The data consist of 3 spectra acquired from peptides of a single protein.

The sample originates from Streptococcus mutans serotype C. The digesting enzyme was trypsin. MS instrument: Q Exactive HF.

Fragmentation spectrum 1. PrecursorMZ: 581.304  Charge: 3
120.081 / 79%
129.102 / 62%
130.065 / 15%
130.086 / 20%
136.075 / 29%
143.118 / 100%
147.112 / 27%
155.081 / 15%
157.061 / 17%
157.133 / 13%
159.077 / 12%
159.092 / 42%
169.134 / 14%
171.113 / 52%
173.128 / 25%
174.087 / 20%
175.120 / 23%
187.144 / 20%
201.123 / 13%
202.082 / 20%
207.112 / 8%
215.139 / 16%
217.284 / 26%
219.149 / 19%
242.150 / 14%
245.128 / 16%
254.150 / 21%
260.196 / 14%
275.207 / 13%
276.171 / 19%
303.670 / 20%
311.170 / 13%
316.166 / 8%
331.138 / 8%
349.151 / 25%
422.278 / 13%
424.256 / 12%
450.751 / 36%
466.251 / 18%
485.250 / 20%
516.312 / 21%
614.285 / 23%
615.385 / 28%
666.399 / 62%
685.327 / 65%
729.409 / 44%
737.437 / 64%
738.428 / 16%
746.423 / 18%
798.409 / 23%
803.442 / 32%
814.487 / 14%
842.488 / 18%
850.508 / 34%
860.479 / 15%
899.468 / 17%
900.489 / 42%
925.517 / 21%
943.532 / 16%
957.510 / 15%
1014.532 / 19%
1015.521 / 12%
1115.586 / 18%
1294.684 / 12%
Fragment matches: 120.081: Imm-F; 129.102: y1-H2O+; 130.086: y1-NH3+; 147.112: y1+; 159.092: Imm-W; 174.087: a2+; 202.082: b2+; 275.207: y2+; 316.166: int. APF; 331.138: b3-H2O+; 349.151: b3+; 422.278: y3+; 485.250: int. NWIA; 666.399: y5+; 737.437: y6+; 798.409: b14++; 850.508: y7+; 1294.684: y11+
Best candidate: NSFVGSNWIAPFFKK
P(correct): 90%
Apparently also in the isolation window: GIASILATGGPGMVNAALK [z=3] - 171.113: b2+; 242.150: b3+; 260.196: y2+; 516.312: y5+; 615.385: y6+; 746.423: y7+; 803.442: y8+; 1115.586: y12+

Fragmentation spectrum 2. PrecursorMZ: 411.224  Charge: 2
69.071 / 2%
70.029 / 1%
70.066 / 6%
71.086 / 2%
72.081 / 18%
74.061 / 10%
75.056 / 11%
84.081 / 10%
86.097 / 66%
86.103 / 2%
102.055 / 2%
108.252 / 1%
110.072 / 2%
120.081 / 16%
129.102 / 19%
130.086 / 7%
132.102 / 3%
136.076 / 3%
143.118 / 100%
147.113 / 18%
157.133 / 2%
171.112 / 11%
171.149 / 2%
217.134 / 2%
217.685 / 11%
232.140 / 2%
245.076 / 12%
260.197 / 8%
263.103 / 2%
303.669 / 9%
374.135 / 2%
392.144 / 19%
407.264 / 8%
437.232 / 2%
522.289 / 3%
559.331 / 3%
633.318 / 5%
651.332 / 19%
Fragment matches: 84.081: Imm-K-NH3; 86.097: Imm-L/I; 102.055: Imm-E; 120.081: Imm-F; 129.102: y1-H2O+; 130.086: y1-NH3+; 143.118: a2+; 147.113: y1+; 171.112: b2+; 245.076: int. ED; 260.197: y2+; 263.103: int. DF; 374.135: int. EDF-H2O; 392.144: int. EDF; 407.264: y3+; 522.289: y4+; 633.318: y5-H2O+; 651.332: y5+
Best candidate: GIEDFIK
P(correct): 99%

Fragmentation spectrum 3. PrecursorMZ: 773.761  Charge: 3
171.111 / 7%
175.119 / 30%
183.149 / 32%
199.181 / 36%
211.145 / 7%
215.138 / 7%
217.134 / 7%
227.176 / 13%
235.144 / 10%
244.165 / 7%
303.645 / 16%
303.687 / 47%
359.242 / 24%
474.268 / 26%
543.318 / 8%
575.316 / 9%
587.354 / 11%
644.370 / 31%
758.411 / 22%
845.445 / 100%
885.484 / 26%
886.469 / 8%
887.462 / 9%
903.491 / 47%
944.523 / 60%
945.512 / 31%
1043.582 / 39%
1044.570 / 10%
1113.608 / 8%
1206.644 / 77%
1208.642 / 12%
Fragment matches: 171.111: int. GI; 175.119: y1+; 183.149: int. PI-CO; 199.181: a2+; 211.145: int. PI; 215.138: int. IT; 227.176: b2+; 359.242: y3+; 474.268: y4+; 575.316: b6+; 587.354: y5+; 644.370: y6+; 758.411: y7+; 845.445: y8+; 885.484: b9-H2O+; 886.469: b9-NH3+; 903.491: b9+; 944.523: y9+; 1043.582: y10+; 1113.608: b11+; 1206.644: y11+
Best candidate: LIAGYGITNPIYVVSNGIDLAR
P(correct): 99%

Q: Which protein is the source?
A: Glycosyltransferase (IGS65_000790, A0AAX1K2N6).

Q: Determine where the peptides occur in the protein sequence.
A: NSFVGSNWIAPFFKK (83-97), LIAGYGITNPIYVVSNGIDLAR (119-140), GIEDFIK (175-181).

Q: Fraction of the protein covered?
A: A total of 44 of 332 residues (13%).